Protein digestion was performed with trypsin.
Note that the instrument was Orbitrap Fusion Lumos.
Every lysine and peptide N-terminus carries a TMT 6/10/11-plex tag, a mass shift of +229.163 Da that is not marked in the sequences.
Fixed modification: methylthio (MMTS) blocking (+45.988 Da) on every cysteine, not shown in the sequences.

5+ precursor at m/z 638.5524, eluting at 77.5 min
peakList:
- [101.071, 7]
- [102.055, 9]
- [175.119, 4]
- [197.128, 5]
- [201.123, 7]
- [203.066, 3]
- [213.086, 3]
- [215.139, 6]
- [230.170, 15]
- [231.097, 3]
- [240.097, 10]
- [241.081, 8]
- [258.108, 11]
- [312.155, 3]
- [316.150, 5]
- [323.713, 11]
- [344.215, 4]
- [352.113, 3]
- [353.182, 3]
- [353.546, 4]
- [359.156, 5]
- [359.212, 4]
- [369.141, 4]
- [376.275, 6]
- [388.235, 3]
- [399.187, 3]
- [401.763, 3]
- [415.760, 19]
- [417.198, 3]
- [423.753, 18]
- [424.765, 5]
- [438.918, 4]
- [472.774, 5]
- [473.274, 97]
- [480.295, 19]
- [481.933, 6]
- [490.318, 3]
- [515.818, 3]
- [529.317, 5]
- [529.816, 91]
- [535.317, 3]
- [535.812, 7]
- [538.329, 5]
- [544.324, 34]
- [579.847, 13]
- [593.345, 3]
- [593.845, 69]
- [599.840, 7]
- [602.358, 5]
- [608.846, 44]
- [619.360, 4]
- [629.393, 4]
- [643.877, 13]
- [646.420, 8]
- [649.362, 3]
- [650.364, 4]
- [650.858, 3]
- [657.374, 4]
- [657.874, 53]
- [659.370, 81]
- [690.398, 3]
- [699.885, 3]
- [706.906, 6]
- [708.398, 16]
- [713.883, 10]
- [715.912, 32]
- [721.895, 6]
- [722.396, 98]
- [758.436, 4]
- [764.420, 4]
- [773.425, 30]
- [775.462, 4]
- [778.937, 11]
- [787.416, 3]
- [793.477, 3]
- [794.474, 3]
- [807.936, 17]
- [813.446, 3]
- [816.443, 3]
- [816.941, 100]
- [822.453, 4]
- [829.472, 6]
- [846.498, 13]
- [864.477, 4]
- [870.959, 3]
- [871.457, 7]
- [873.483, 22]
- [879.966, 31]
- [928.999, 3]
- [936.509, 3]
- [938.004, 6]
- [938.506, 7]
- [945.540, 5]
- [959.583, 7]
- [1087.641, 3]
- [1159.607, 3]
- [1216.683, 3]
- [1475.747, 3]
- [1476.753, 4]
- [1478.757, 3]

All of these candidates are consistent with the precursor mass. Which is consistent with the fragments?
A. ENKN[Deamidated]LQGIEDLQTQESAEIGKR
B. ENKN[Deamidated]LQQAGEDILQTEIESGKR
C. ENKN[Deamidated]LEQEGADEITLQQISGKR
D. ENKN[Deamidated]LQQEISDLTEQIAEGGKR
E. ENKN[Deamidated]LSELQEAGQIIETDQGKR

D, namely ENKN[Deamidated]LQQEISDLTEQIAEGGKR. Matches (b and y ions) = 8 for A, 10 for B, 6 for C, 31 for D and 7 for E.

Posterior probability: 95%
Explained peaks: 175.119 y1, 646.420 y4, 323.713 y4^2, 775.462 y5, 388.235 y5^2, 846.498 y6, 423.753 y6^2, 959.583 y7, 480.295 y7^2, 1087.641 y8, 544.324 y8^2, 1216.683 y9, 608.846 y9^2, 659.370 y10^2, 715.912 y11^2, 773.425 y12^2, 816.941 y13^2, 873.483 y14^2, 938.004 y15^2, 359.212 b1, 415.760 b3^2, 945.540 b4, 473.274 b4^2, 529.816 b5^2, 593.845 b6^2, 657.874 b7^2, 722.396 b8^2, 778.937 b9^2, 822.453 b10^2, 879.966 b11^2, 936.509 b12^2, 629.393 y4-NH3, 758.436 y5-NH3, 829.472 y6-NH3, 535.317 y8-H2O^2, 535.812 y8-NH3^2, 599.840 y9-H2O^2, 650.364 y10-H2O^2, 650.858 y10-NH3^2, 706.906 y11-H2O^2, 764.420 y12-H2O^2, 807.936 y13-H2O^2, 864.477 y14-H2O^2, 928.999 y15-H2O^2, 649.362 b7-NH3^2, 713.883 b8-NH3^2, 813.446 b10-H2O^2, 870.959 b11-H2O^2, 871.457 b11-NH3^2, 197.128 internal-LT-H2O, 201.123 internal-IS, 203.066 internal-SD, 213.086 internal-TE-H2O, 215.139 internal-LT, 231.097 internal-TE, 240.097 internal-QE-H2O, 258.108 internal-QE, 316.150 internal-ISD, 359.156 internal-TEQ, 417.198 internal-SDLT, 101.071 imm Q, 102.055 imm E, 230.170 whole tag, 938.506 y15^2 M+1